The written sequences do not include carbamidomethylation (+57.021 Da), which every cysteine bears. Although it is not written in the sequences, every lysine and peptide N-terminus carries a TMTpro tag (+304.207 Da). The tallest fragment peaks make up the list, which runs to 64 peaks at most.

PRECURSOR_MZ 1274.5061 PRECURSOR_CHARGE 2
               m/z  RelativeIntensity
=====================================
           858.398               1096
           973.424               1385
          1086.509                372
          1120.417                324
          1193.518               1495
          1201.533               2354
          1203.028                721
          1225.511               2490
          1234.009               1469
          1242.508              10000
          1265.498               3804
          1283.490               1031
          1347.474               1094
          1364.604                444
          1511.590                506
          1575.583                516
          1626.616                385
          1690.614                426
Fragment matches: 1347.47 [y11+], 1575.58 [y13+], 1690.61 [y14+], 858.40 [b5+], 973.42 [b6+], 1086.51 [b7+], 1201.53 [b8+], 1364.60 [b9+], 1120.42 [y10-CH4SO+], 1511.59 [y13-CH4SO+], 1626.62 [y14-CH4SO+], 1225.51 [parent-H3PO4++], 1242.51 [parent-CH4SO++], 1265.50 [parent-H2O++]
Possible peptides:
1) SMGYDDLDYGM(+15.99)MSDY(+79.97)GTAR (prob. 70%)
2) SMGYDDLDY(+79.97)GM(+15.99)MSDYGTAR (prob. 15%)
The peaks do not settle the modification site.
Species: Homo sapiens
Precursor neutral mass: 2546.998 Da

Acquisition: Derived from Homo sapiens. Conditions of this sample: strain: Cuto28 (ROS1 fusion lung adenocarcinoma cell line); material: cells. Enzymatic digestion was performed using trypsin. Instrument for these spectra: Q Exactive.